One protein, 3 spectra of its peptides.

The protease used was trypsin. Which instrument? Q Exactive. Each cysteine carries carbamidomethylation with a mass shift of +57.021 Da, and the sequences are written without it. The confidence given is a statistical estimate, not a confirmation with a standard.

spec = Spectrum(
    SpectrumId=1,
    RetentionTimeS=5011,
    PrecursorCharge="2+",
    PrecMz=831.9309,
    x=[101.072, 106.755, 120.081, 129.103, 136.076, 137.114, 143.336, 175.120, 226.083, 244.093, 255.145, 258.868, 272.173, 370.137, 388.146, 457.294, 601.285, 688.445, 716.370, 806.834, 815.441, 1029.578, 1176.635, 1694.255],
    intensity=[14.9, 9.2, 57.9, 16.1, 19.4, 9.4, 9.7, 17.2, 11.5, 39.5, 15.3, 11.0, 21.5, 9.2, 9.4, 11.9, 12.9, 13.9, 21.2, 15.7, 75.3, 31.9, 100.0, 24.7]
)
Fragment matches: 175.12 -> y1; 272.17 -> y2; 716.37 -> y6; 815.44 -> y7; 1029.58 -> y9; 1176.64 -> y10; 388.15 -> b4; 255.15 -> y2-17; 370.14 -> b4-18; 244.09 -> int. QD; 101.07 -> Q immonium; 120.08 -> F immonium
Peptide call: GSQDVFTIVMEALPR [99%]

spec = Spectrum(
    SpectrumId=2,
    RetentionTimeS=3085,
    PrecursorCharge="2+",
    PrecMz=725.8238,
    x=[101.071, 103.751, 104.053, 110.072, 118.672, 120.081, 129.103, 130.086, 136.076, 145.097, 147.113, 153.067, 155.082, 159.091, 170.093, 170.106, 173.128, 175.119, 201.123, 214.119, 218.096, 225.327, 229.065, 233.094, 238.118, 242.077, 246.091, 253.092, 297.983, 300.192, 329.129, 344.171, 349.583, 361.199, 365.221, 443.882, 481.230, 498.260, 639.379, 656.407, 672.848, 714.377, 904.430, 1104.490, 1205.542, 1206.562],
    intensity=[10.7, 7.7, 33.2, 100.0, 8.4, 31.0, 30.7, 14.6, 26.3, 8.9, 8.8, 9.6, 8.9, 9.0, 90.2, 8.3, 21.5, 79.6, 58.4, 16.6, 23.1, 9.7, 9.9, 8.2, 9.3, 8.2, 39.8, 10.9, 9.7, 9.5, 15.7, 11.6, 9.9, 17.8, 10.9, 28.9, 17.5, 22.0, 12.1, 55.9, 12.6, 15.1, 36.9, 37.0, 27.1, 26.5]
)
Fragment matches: 175.12 -> y1; 361.20 -> y2; 498.26 -> y3; 904.43 -> y6; 1104.49 -> y8; 1205.54 -> y9; 246.09 -> b2; 344.17 -> y2-17; 481.23 -> y3-17; 229.07 -> b2-17; 329.13 -> b3-18; 218.10 -> a2; 233.09 -> int. MT; 101.07 -> Q immonium; 104.05 -> M immonium; 110.07 -> H immonium; 120.08 -> F immonium; 159.09 -> W immonium
Peptide call: NMTAEQMFHWR [99%]

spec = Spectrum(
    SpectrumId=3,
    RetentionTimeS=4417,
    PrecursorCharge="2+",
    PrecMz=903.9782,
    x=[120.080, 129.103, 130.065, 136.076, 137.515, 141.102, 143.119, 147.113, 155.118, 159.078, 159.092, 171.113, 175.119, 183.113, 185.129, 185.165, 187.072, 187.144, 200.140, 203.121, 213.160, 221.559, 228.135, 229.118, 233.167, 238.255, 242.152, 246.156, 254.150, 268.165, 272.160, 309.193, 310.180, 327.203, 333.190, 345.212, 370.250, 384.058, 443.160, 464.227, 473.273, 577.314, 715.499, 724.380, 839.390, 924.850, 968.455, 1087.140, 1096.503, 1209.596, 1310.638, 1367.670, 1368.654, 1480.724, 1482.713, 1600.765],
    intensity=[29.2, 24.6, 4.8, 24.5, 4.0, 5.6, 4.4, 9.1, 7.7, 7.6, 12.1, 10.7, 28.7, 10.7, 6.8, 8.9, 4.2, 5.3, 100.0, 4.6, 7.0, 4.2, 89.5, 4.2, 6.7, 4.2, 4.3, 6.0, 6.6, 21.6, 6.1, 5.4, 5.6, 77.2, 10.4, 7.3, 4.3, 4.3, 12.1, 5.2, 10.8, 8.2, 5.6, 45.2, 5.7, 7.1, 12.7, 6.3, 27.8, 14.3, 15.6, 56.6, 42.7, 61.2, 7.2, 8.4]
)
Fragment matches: 175.12 -> y1; 246.16 -> y2; 333.19 -> y3; 464.23 -> y4; 577.31 -> y5; 724.38 -> y6; 968.46 -> y8; 1096.50 -> y9; 1209.60 -> y10; 1310.64 -> y11; 1367.67 -> y12; 228.14 -> b2; 327.20 -> b3; 309.19 -> b3-18; 310.18 -> b3-17; 200.14 -> a2; 143.12 -> int. LG-28; 159.08 -> int. GT; 171.11 -> int. LG; 185.17 -> int. LV-28; 213.16 -> int. LV; 242.15 -> int. LQ; 254.15 -> int. LGT-18; 272.16 -> int. LGT; 120.08 -> F immonium
Peptide call: NLVLGTLQEDFIMSAR [99%]

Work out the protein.
ABC transporter permease (FUT82_05590, A0A0B7H2G6, Treponema phagedenis).

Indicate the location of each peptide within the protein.
NMTAEQMFHWR (53-63), GSQDVFTIVMEALPR (107-121), NLVLGTLQEDFIMSAR (231-246).

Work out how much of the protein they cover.
The peptides cover 42 of the 346 residues, i.e. 12%.